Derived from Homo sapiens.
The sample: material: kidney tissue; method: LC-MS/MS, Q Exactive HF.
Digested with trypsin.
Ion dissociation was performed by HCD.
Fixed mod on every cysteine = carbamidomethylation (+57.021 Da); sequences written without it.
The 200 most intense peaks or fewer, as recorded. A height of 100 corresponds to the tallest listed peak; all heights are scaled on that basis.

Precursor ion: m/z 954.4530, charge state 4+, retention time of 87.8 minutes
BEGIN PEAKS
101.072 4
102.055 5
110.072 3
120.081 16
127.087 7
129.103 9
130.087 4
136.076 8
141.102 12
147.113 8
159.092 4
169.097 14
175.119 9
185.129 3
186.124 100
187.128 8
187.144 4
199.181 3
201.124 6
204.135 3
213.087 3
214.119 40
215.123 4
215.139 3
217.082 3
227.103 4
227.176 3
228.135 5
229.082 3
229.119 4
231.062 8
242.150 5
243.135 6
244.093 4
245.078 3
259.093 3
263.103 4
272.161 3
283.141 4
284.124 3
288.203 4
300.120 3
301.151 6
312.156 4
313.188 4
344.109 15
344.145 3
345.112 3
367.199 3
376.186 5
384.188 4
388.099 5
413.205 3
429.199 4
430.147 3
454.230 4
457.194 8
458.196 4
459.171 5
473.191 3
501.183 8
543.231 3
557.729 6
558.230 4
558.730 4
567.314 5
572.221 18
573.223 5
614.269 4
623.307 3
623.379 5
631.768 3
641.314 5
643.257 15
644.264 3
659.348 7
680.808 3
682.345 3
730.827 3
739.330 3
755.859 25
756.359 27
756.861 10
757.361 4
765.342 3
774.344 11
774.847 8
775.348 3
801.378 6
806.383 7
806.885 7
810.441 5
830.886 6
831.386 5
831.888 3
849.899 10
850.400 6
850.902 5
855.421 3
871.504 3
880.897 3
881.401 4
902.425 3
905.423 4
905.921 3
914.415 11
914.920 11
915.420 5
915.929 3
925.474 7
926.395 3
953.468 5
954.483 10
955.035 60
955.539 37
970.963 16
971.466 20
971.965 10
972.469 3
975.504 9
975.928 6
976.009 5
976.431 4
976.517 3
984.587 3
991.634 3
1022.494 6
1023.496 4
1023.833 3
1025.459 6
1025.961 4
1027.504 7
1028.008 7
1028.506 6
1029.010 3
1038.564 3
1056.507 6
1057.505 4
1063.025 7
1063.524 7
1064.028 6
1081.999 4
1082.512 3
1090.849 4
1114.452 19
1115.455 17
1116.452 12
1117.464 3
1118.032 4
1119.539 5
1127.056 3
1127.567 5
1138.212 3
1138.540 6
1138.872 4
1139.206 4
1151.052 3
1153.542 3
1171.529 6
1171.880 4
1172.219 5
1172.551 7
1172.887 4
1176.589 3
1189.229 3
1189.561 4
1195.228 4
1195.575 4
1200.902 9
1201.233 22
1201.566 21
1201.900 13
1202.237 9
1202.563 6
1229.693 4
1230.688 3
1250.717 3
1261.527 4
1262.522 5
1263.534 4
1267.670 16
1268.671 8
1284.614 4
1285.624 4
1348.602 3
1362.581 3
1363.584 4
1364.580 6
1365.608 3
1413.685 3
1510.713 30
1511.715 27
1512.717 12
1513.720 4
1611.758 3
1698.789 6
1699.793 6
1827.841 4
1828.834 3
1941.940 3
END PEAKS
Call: NVSTGSAENEEKSEVQAIIESTPELDMDKDLSGYK as its M+1 isotope
Assignment confidence: 0.90
Alternative assignments: n/a
Modified residues: none | Chemical formula: C159H257N41O65S | Calculated monoisotopic mass: 3812.7786 Da | Explained intensity: 52% | Bond coverage: 21 of 34 | Residues the ladder does not order: N1-V2, G5-E14, P23-E24, M27-D28, G33-Y34
Assigned peaks: 101.072 is Imm-Q | 102.055 is Imm-E | 129.103 is y1-H2O | 130.087 is y1-NH3 | 136.076 is Imm-Y | 147.113 is y1 | 185.129 is int. AI | 186.124 is a2 | 187.128 is a2 13C | 199.181 is int. II-CO | 201.124 is int. LS | 214.119 is b2 | 215.123 is b2 13C | 215.139 is int. IE-CO | 217.082 is int. SE | 227.103 is int. PE | 227.176 is int. II | 228.135 is int. VQ | 229.119 is int. EV | 243.135 is int. IE | 244.093 is int. EN | 259.093 is int. EE | 283.141 is b3-H2O | 284.124 is b3-NH3 | 301.151 is b3 | 313.188 is int. QAI | 367.199 is y3 | 384.188 is b4-H2O | 454.230 is y4 | 567.314 is y5 | 682.345 is y6 | 755.859 is y13²⁺ | 756.359 is y13²⁺ 13C | 756.861 is y13²⁺ 13C2 | 757.361 is y13²⁺ 13C3 | 806.383 is y14²⁺ | 806.885 is y14²⁺ 13C | 810.441 is y7 | 849.899 is y15²⁺ | 850.400 is y15²⁺ 13C | 850.902 is y15²⁺ 13C2 | 880.897 is b17²⁺ | 881.401 is b17²⁺ 13C | 905.423 is y16-H2O²⁺ | 905.921 is y16-H2O²⁺ 13C | 914.415 is y16²⁺ | 914.920 is y16²⁺ 13C | 915.420 is y16²⁺ 13C2 | 915.929 is y16²⁺ 13C3 | 970.963 is y17²⁺ | 971.466 is y17²⁺ 13C | 971.965 is y17²⁺ 13C2 | 972.469 is y17²⁺ 13C3 | 1027.504 is y18²⁺ | 1028.008 is y18²⁺ 13C | 1028.506 is y18²⁺ 13C2 | 1029.010 is y18²⁺ 13C3 | 1056.507 is y9 | 1057.505 is y9 13C | 1063.025 is y19²⁺ | 1063.524 is y19²⁺ 13C | 1064.028 is y19²⁺ 13C2 | 1127.056 is y20²⁺ | 1127.567 is y20²⁺ 13C | 1138.212 is y31³⁺ | 1138.540 is y31³⁺ 13C | 1138.872 is y31³⁺ 13C2 | 1139.206 is y31³⁺ 13C3 | 1171.529 is y10 | 1171.880 is y32³⁺ | 1172.219 is y32³⁺ 13C | 1172.551 is y32³⁺ 13C2 | 1172.887 is y32³⁺ 13C3 | 1176.589 is y21²⁺ | 1200.902 is y33³⁺ | 1201.233 is y33³⁺ 13C | 1201.566 is y33³⁺ 13C2 | 1201.900 is y33³⁺ 13C3 | 1284.614 is y11 | 1285.624 is y11 13C | 1510.713 is y13 | 1511.715 is y13 13C | 1512.717 is y13 13C2 | 1513.720 is y13 13C3 | 1611.758 is y14 | 1698.789 is y15 | 1699.793 is y15 13C | 1827.841 is y16 | 1828.834 is y16 13C